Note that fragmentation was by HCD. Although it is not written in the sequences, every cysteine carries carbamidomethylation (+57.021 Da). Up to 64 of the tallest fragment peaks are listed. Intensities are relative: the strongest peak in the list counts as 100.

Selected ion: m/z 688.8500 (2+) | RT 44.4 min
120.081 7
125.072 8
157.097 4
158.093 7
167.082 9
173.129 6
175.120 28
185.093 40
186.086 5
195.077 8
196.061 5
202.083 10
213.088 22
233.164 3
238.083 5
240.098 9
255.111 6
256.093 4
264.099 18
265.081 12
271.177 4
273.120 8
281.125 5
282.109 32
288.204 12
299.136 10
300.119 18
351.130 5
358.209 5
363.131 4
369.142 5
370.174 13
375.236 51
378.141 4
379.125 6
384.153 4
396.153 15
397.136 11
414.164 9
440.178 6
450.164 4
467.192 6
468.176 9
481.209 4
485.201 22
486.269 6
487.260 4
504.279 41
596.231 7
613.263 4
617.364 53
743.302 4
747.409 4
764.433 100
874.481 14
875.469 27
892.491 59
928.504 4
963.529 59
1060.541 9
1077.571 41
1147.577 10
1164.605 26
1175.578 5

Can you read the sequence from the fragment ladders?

Precursor m/z = 688.8500, charge = 2+, neutral mass = 1375.685 Da.

We read the y series from the C-terminus, starting from water plus a proton (19.018):
y1 175.120: +156.102 = R
y2 288.204: +113.084 = L/I
y3 375.236: +87.032 = S
y4 504.279: +129.043 = E
y5 617.364: +113.085 = L/I
y6 764.433: +147.069 = F
y7 892.491: +128.058 = Q
y8 963.529: +71.038 = A
y9 1077.571: +114.042 = N
y10 1164.605: +87.034 = S
From: last y ion; to: whole peptide (MH+); difference: 212.09 = perhaps D + P (order unknown)

The b ions, taken from the N-terminus, build up from a proton (1.007):
b2 213.088: +212.081 = perhaps D + P (order unknown)
b3 300.119: +87.031 = S
b4 414.164: +114.045 = N
b5 485.201: +71.037 = A
b6 613.263: +128.062 = Q

The steps fix [gap 212.081]SNAQFLESLR, where a mass stands for residues that they leave open. I and L are not distinguished.

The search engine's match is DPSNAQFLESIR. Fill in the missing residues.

212.081: DP, 212.080 by calculation
The peptide's calculated mass is 1375.673 Da.

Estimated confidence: 0.90
Ion assignments:
y6	764.433
y7	892.491
y8	963.529
y5	617.364
y3	375.236
y4	504.279
y9	1077.571
a2	185.093
b3-H2O	282.109
y1	175.120
y7-NH3	875.469
y10	1164.605
b5	485.201
b2	213.088
b3	300.119
b4-H2O	396.153
y7-H2O	874.481
int PSNA	370.174
y2	288.204
b4-NH3	397.136
y10-NH3	1147.577
int SN	202.083
int PSN	299.136
b5-NH3	468.176
y9-NH3	1060.541
b4	414.164
b2-H2O	195.077
int SNA	273.120
imm F	120.081
y1-NH3	158.093
b6-NH3	596.231
b5-H2O	467.192
y4-H2O	486.269
int SNA-H2O	255.111
int PSN-H2O	281.125
y3-NH3	358.209
int NA	186.086
y6-NH3	747.409
b6	613.263
y2-NH3	271.177
b7-NH3	743.302